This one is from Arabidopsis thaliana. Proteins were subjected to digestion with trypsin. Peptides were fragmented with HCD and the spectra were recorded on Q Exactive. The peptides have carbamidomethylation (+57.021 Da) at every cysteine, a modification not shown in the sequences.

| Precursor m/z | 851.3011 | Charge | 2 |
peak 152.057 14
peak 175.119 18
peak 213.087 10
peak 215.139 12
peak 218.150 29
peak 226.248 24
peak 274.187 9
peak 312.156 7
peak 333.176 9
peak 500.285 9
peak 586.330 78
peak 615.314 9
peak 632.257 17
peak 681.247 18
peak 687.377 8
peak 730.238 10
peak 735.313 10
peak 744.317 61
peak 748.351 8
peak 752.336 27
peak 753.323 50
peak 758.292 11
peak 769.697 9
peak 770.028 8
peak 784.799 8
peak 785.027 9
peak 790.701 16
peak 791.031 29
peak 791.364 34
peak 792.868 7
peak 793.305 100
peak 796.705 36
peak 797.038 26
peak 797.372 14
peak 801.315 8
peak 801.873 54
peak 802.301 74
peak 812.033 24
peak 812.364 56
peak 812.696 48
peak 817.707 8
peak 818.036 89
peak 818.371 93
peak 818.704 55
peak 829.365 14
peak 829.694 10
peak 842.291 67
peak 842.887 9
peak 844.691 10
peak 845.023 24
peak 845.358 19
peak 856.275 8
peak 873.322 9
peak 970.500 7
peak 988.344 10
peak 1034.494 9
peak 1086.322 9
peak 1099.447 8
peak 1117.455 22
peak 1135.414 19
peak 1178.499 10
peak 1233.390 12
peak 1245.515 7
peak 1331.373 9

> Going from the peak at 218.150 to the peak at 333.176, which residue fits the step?
The match is aspartate (D): gap 115.026, residue mass 115.027.

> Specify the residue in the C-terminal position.
K, lysine.

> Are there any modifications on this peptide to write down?
Modified: yes (phosphorylation on S8 and phosphorylation on S10).

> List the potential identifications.
1. ELKFDDGS(ph)DS(ph)DDAK, probability 99%

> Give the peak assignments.
  842.29 parent-H2O^2+
  218.15 y2
  681.25 y12-H3PO4^2+
  632.26 y6-H3PO4
  1233.39 y11-H3PO4
  215.14 a2
  500.29 b4-H2O
  1086.32 y10-H3PO4
  615.31 b5-H2O
  333.18 y3
  1331.37 y11
  856.28 y8-H3PO4
  748.35 b6